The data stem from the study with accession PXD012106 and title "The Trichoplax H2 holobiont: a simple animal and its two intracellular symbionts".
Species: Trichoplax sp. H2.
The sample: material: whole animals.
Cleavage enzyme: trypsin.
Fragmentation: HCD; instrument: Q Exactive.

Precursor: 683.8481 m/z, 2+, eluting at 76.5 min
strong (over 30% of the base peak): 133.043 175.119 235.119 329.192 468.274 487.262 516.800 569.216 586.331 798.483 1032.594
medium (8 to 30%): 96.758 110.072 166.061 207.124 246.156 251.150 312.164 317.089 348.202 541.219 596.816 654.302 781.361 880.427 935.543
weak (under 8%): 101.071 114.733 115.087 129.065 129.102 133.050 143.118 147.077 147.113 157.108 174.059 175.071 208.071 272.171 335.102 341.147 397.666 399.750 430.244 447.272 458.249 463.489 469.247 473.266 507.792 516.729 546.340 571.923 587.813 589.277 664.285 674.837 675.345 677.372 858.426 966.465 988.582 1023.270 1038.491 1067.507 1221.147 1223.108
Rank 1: SSC[Carbamidomethyl]PHIVVGTPGR, 99%
Precursor error: -0.5 ppm
Share of listed intensity explained: 85%
Cleavages seen: 9 of 12
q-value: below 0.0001
From protein: RNA helicase (TRIADDRAFT_63649, B3RP53)
Measured neutral mass: 1365.682 Da
Order not shown by the fragments: I6-V7, P11-G12
Ion assignments:
Imm-C(cam): 133.043
y10++: 516.800
int. PH: 235.119
y10: 1032.594
y5: 487.262
y6: 586.331
y8: 798.483
y9++: 468.274
b5: 569.216
y3: 329.192
y1: 175.119
b3-H2O: 317.089
y9: 935.543
int. PH-CO: 207.124
y11++: 596.816
y3-NH3: 312.164
int. PHI: 348.202
a5: 541.219
b8: 880.427
b7: 781.361
Imm-H: 110.072
int. HI: 251.150
prec-H2O++ iso1: 675.345
int. PHIVV: 546.340
prec-H2O++: 674.837
y10-H2O++: 507.792
b2: 175.071
y11-H2O++: 587.813
b6-H2O: 664.285
y1-H2O: 157.108
int. PHIV: 447.272
b3: 335.102
y5-H2O: 469.247
y4: 430.244
a2: 147.077